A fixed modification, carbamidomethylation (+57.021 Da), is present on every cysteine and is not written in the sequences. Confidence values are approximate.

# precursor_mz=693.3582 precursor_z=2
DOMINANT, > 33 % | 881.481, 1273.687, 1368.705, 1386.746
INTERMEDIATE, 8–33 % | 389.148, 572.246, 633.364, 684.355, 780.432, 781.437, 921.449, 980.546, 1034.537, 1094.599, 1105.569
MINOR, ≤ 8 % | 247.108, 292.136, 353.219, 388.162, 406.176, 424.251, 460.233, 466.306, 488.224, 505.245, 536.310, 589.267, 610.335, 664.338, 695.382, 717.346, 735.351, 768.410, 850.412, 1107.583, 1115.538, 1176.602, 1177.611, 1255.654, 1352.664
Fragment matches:
m/z 388.162: b3-18
m/z 389.148: b3-17
m/z 406.176: b3
m/z 505.245: b4
m/z 536.310: y4
m/z 589.267: b5-17
m/z 633.364: y5
m/z 684.355: prec-18(2+)
m/z 735.351: b6-18
m/z 780.432: y6
m/z 850.412: b7
m/z 881.481: y7
m/z 980.546: y8
m/z 1094.599: y9
Suggested sequence: QYNVTFPLFEK [secure]
Explained intensity: 32%
Backbone bonds with an ion: 6 of 10
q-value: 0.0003
Observed mass: 1384.702 Da
Order taken from the database: Q1-Y2, L8-K11

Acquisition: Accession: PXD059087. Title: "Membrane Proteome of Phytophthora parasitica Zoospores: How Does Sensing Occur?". organism=Phytophthora nicotianae. The sample: material: zoospore flagella membrane fraction; time: zoospore stage; medium: V8 liquid medium, then 2% water agar for 7 days, zoospores released in water; extract: membrane-enriched (Mem-PER), SDS-PAGE gel band in-gel tryptic digest. The proteins had been digested by trypsin. Note that the instrument was timsTOF Pro.